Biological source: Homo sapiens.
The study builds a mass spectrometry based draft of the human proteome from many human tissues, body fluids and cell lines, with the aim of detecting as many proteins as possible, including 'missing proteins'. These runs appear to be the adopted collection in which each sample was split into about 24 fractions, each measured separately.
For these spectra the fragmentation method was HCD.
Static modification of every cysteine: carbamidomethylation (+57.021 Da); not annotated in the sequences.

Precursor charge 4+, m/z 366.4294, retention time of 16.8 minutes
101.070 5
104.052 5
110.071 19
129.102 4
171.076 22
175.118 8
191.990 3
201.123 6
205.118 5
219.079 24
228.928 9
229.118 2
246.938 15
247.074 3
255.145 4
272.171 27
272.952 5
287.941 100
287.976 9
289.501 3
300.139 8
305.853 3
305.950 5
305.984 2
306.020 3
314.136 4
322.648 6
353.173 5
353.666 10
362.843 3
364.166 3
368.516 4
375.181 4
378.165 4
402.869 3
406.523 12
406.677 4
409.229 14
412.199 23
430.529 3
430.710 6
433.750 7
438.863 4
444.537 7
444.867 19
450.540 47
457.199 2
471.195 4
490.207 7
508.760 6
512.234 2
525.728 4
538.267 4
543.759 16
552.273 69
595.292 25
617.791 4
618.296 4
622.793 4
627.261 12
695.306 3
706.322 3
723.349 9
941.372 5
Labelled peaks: y1 = 175.118, y2 = 272.171, y3 = 409.229, y3++ = 205.118, y4 = 538.267, y5 = 595.292, y6 = 723.349, y7++ = 430.710, y8++ = 508.760, y9++ = 552.273, y9+++ = 368.516, y10++ = 617.791, y10+++ = 412.199, y11+++ = 450.540, b2 = 229.118, y2-NH3 = 255.145, y6-NH3 = 706.322, y6-H2O++ = 353.173, y6-NH3++ = 353.666, y9-NH3++ = 543.759, a2 = 201.123, int. MS = 219.079, int. DM = 247.074, int. MSR = 375.181, int. DMSR = 490.207, int. MSRH = 512.234, imm(Q) = 101.070, imm(M) = 104.052, imm(H) = 110.071, y10++ isotope = 618.296
Shortlist:
* IDMSRHQGEHPR (0.99)
Chemical formula: C59H95N23O19S; Theoretical neutral mass: 1461.6895 Da; Bonds covered: 11 of 11; From protein: Formimidoyltransferase-cyclodeaminase (FTCD, O95954); Location: 73-84; Measured neutral mass: 1461.688 Da